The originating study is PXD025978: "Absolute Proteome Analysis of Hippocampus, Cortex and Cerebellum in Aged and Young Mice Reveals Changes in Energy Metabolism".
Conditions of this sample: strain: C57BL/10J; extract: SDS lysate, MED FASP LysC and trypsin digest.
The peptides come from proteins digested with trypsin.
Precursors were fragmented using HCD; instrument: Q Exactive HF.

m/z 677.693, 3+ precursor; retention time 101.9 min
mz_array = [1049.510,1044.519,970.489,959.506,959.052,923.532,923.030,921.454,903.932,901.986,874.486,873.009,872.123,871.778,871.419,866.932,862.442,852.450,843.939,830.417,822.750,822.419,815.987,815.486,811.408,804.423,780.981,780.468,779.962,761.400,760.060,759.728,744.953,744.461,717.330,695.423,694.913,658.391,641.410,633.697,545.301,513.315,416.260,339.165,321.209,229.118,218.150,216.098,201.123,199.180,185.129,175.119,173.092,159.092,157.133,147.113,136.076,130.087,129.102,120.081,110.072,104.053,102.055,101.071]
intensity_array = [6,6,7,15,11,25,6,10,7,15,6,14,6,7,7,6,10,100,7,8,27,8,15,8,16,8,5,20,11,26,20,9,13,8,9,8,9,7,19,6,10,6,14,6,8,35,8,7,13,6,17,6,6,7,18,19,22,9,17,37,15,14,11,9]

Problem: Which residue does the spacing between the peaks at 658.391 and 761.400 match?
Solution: Observed 103.009, residue mass 103.009, matched to cysteine (C).

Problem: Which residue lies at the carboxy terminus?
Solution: Arginine (R).

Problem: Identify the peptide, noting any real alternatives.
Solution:
#1 IDVPANRYDLLCLEGLAR - 99%

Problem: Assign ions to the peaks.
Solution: immonium E = 102.055, immonium Y = 136.076, y1 = 175.119, a2 = 201.123, b2 = 229.118, y4 = 416.260, y5 = 545.301, y6 = 658.391, internal PANRYD = 717.330, y7 = 761.400, y15-17^2 = 843.939, y15^2 = 852.450, y8 = 874.486, y16^2 = 901.986, y17^2 = 959.506, b9 = 1044.519

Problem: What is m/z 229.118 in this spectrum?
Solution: m/z 229.118, ion b2, the first 2 residues (ID), charge 1+.

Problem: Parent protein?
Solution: Phenylalanine--tRNA ligase beta subunit (Farsb, Q9WUA2), residues 65 to 82.

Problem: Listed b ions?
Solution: b2 and b9.

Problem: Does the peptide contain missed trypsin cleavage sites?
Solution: After R7; 1 in total.